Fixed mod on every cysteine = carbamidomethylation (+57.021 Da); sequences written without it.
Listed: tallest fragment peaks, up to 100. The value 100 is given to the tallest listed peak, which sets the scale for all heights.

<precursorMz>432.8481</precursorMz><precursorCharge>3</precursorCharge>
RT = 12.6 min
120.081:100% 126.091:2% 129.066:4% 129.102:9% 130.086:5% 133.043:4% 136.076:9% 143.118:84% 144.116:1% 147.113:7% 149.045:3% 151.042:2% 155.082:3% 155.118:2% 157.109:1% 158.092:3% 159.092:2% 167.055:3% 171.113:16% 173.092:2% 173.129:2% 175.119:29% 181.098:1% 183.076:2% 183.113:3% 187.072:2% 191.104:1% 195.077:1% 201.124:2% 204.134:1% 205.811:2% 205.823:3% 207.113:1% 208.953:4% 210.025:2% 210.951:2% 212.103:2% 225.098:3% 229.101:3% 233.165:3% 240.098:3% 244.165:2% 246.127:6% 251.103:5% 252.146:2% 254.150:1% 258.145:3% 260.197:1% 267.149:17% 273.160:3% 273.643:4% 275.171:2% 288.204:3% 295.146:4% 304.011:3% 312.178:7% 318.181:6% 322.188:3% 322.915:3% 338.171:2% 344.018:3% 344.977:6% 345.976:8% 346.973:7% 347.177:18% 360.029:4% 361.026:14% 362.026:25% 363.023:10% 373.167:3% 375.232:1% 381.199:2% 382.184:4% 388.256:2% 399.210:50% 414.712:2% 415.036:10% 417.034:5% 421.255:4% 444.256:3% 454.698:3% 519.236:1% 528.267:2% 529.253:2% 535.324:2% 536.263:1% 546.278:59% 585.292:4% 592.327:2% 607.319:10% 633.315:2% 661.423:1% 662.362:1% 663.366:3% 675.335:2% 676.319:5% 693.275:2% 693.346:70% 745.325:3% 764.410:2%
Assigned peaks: a1 (133.04); imm. Y (136.08); y1-H2O (157.11); y1-NH3 (158.09); y1 (175.12); a2 (246.13); y2 (288.20); y5²⁺ (373.17); y6²⁺ (454.70); y4 (585.29); y5 (745.33)
Call: CLDYCCHLR
Confidence: 45%
Runners-up: other, 55%

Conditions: Origin (species): Homo sapiens. Sample conditions: material: oocyte (single cell); time: germinal vesicle stage; treatment: none (immature). The protease used was trypsin. Data were collected with HCD fragmentation on Q Exactive HF.